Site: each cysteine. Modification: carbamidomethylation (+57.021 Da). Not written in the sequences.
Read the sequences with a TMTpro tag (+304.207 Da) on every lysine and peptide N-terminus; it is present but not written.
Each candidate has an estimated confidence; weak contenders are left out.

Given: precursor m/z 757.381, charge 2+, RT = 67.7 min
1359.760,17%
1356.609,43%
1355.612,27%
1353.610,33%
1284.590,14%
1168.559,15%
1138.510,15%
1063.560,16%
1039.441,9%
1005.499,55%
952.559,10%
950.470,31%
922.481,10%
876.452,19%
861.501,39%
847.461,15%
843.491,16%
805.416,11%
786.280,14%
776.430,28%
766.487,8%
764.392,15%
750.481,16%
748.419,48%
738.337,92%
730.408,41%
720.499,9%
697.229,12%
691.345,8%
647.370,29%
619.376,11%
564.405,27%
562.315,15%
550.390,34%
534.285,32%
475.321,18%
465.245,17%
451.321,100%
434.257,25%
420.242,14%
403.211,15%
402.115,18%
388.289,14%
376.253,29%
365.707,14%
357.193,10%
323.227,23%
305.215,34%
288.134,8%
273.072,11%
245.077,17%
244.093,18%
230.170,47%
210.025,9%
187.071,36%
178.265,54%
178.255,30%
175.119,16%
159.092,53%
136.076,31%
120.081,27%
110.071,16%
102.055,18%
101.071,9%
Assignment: AVWDAFCANR, high, 99%
Molecular formula: C61[13C]7H101N17[15N]2O18S
Explained intensity: 21%
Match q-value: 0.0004
Source protein: Trafficking protein particle complex subunit 11 (Trappc11, B2RXC1)
Residues: 35-44
Species: Mus musculus
Neutral mass: 1512.747 Da
Annotated peaks:
1359.760,17% ?
1356.609,43% ?
1355.612,27% ?
1353.610,33% ?
1284.590,14% ?
1168.559,15% ?
1138.510,15% y9
1063.560,16% ?
1039.441,9% y8
1005.499,55% ?
952.559,10% ?
950.470,31% ?
922.481,10% ?
876.452,19% ?
861.501,39% ?
847.461,15% b5
843.491,16% ?
805.416,11% ?
786.280,14% ?
776.430,28% b4
766.487,8% ?
764.392,15% ?
750.481,16% ?
748.419,48% ?
738.337,92% y6
730.408,41% ?
720.499,9% ?
697.229,12% ?
691.345,8% ?
647.370,29% ?
619.376,11% ?
564.405,27% ?
562.315,15% ?
550.390,34% ?
534.285,32% ?
475.321,18% b2
465.245,17% ?
451.321,100% ?
434.257,25% ?
420.242,14% ?
403.211,15% ?
402.115,18% ?
388.289,14% ?
376.253,29% b1
365.707,14% ?
357.193,10% ?
323.227,23% ?
305.215,34% intact tag
288.134,8% ?
273.072,11% ?
245.077,17% ?
244.093,18% ?
230.170,47% ?
210.025,9% ?
187.071,36% ?
178.265,54% ?
178.255,30% ?
175.119,16% y1
159.092,53% W immonium
136.076,31% ?
120.081,27% F immonium
110.071,16% ?
102.055,18% ?
101.071,9% ?

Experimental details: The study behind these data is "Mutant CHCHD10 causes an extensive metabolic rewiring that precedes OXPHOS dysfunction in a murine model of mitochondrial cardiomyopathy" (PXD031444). The sample derives from Mus musculus. Conditions of this sample: material: heart. Protease for the digest: trypsin. Instrument: Orbitrap Fusion Lumos, HCD.